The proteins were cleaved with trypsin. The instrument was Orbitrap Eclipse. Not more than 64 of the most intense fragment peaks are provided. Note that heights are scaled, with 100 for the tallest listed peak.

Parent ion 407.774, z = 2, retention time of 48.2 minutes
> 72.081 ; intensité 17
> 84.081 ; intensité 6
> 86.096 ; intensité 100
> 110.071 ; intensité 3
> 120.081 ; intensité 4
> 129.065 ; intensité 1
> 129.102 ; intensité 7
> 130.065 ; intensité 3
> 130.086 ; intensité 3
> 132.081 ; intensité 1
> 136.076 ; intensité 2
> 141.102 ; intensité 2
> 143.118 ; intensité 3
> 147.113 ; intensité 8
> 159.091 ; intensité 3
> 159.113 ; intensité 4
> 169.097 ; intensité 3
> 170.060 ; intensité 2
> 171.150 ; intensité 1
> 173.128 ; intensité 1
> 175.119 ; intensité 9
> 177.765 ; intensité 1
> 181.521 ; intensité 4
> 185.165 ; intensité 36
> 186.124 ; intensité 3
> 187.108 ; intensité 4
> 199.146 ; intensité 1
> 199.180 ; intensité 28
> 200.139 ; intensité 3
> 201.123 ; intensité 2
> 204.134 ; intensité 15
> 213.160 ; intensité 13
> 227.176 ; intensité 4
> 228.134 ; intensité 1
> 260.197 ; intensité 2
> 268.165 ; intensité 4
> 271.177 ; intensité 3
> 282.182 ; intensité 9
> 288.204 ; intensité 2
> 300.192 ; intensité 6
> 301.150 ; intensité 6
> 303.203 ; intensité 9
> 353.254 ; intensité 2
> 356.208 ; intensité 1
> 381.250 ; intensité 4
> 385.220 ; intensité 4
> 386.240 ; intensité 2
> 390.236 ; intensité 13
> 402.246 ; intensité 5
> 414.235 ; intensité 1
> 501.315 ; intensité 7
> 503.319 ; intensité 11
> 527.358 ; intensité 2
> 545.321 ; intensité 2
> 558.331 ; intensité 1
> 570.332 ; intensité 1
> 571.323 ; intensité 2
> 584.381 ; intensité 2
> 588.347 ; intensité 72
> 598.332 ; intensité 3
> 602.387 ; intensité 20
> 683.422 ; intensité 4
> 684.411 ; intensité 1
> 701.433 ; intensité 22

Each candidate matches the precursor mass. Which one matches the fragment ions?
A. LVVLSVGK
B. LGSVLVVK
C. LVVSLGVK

Answer: A (LVVLSVGK). Match counts for b and y ions: 7 for A, 1 for B and 5 for C.

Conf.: confident
Interpreted peaks: 72.081 [immonium V], 84.081 [immonium K-17], 86.096 [immonium L/I], 129.102 [y1-18], 130.086 [y1-17], 147.113 [y1], 171.150 [internal-VV-28], 173.128 [internal-LS-28], 185.165 [a2], 186.124 [y2-18], 187.108 [y2-17], 199.146 [internal-VV], 201.123 [internal-LS], 204.134 [y2], 213.160 [b2], 282.182 [internal-VLS-18], 300.192 [internal-VLS], 303.203 [y3], 390.236 [y4], 503.319 [y5], 584.381 [y6-18], 602.387 [y6]